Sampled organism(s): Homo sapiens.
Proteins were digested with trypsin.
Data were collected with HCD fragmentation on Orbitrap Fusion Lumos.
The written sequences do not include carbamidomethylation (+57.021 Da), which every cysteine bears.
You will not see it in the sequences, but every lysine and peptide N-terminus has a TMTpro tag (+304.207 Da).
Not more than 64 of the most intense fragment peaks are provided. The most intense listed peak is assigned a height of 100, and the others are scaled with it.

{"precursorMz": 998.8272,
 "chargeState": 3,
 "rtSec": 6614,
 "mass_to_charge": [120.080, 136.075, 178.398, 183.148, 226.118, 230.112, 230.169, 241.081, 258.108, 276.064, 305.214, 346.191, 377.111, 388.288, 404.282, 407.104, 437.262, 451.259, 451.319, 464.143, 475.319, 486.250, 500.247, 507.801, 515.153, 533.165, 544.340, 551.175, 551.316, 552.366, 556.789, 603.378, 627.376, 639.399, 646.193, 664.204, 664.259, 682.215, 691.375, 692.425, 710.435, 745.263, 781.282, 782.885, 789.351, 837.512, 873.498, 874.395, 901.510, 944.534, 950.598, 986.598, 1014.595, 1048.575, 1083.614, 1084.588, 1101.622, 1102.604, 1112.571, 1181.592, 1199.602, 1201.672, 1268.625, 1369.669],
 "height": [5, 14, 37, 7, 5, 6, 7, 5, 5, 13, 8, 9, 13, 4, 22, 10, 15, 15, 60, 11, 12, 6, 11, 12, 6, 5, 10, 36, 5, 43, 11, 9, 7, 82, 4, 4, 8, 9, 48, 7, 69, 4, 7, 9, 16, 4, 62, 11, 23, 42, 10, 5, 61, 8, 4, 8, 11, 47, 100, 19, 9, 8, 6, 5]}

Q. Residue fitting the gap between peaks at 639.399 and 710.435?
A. The peaks are 71.036 apart, matching alanine (A) with residue mass 71.037.

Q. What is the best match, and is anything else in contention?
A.
1. VAS[Phospho]M[Oxidation]PLISSTCDMVSAAYASTK (99%)

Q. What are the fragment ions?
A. 136.075 -> imm Y; 230.112 -> internal-SAA; 276.064 -> internal-CD; 305.214 -> intact tag; 377.111 -> internal-TCD; 404.282 -> b1; 407.104 -> internal-CDM; 451.319 -> y1; 464.143 -> internal-STCD; 475.319 -> b2; 544.340 -> b3-98; 552.366 -> y2; 639.399 -> y3; 691.375 -> b4-98; 692.425 -> y4-18; 710.435 -> y4; 789.351 -> b4; 873.498 -> y5; 901.510 -> b6-98; 944.534 -> y6; 1014.595 -> b7-98; 1048.575 -> b7-64; 1084.588 -> y8-18; 1101.622 -> b8-98; 1102.604 -> y8; 1112.571 -> b7; 1181.592 -> b8-18; 1199.602 -> b8; 1201.672 -> y9; 1268.625 -> b9-18; 1369.669 -> b10-18

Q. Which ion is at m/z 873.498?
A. The peak at m/z 873.498 is assigned to y5, which represents the last 5 residues (YASTK), charge 1+.